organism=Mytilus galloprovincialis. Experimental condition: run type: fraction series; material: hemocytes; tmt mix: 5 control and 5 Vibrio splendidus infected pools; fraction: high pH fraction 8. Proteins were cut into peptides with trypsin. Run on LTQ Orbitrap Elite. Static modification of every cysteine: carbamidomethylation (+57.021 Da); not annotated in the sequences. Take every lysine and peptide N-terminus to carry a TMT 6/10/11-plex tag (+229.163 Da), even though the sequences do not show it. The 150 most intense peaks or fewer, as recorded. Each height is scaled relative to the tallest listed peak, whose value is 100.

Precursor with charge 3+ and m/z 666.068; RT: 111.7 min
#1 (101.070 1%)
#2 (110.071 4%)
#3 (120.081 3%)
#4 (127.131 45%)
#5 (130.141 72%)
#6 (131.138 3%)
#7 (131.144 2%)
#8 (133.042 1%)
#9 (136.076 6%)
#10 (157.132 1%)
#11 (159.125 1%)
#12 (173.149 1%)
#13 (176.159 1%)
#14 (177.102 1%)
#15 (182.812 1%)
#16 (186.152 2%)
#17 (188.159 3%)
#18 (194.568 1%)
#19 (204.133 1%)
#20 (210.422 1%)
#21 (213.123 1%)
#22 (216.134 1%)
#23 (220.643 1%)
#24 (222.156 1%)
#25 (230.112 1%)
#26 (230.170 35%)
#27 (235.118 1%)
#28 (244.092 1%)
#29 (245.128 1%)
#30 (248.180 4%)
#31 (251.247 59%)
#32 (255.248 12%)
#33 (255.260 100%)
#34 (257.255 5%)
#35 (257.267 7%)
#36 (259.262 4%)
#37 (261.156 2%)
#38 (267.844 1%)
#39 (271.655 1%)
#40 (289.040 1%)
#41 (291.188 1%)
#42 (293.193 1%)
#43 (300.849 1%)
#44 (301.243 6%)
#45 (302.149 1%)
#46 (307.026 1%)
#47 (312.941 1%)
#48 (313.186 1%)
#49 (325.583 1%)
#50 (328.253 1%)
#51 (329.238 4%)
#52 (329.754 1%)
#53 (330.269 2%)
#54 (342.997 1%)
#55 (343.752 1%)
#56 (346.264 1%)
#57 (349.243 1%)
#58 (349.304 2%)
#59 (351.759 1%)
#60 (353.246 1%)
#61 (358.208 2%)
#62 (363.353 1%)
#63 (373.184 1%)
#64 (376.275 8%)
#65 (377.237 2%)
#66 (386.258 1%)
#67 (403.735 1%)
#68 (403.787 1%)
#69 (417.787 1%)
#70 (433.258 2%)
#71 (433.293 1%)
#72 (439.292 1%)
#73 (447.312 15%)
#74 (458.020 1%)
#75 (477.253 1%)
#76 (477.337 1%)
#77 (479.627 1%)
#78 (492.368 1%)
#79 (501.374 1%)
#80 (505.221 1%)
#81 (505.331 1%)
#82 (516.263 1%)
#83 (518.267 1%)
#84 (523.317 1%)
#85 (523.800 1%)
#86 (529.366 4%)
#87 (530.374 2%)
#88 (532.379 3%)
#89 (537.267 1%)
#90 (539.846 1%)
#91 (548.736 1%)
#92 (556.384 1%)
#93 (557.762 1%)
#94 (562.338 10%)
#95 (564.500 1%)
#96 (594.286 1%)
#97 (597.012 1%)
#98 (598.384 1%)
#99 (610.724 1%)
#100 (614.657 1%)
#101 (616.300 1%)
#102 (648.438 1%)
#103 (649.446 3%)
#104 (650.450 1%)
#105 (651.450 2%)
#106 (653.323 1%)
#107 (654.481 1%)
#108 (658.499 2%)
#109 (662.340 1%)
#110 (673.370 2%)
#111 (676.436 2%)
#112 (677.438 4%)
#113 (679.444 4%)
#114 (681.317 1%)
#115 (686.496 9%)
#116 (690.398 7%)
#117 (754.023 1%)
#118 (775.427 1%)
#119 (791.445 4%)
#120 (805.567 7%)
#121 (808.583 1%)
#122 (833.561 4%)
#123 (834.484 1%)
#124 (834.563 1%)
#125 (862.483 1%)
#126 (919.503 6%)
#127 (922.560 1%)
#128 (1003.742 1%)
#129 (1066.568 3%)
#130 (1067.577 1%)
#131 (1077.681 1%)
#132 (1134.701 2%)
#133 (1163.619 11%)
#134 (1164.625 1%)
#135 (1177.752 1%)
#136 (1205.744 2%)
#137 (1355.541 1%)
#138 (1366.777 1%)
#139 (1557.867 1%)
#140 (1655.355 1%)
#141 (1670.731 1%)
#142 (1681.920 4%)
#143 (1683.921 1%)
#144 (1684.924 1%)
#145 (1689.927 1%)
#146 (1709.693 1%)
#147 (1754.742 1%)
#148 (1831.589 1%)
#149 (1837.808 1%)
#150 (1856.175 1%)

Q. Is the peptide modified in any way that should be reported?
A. No, none to report.

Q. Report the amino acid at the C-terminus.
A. Lysine, symbol K.

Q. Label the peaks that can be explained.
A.
- 101.07: imm(Q)
- 120.08: imm(F)
- 127.13: reporter ion
- 130.14: reporter ion
- 131.14: reporter ion
- 131.14: reporter ion
- 230.11: int GAT
- 230.17: intact tag
- 301.24: a(1)
- 302.15: int PFG
- 329.24: b(1)
- 343.75: b(2)^2
- 373.18: int PFGA
- 376.28: y(1)
- 447.31: y(2)
- 562.34: y(3)
- 658.50: a(2)
- 673.37: y(4)-NH3
- 686.50: b(2)
- 690.40: y(4)
- 791.45: y(5)
- 805.57: a(3)
- 833.56: b(3)
- 834.48: y(11)^2
- 834.56: b(3) M+1
- 862.48: y(6)
- 919.50: y(7)
- 1066.57: y(8)
- 1067.58: y(8) M+1
- 1077.68: b(5)
- 1134.70: b(6)
- 1163.62: y(9)
- 1164.63: y(9) M+1
- 1177.75: a(7)
- 1205.74: b(7)

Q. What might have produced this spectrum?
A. VKFPFGATQDAK, probability 99%

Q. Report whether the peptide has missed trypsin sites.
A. Cleavage did not occur after K2; the total is 1.

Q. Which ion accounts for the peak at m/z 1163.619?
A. m/z 1163.619 = y(9); the last 9 residues (PFGATQDAK), charge 1+.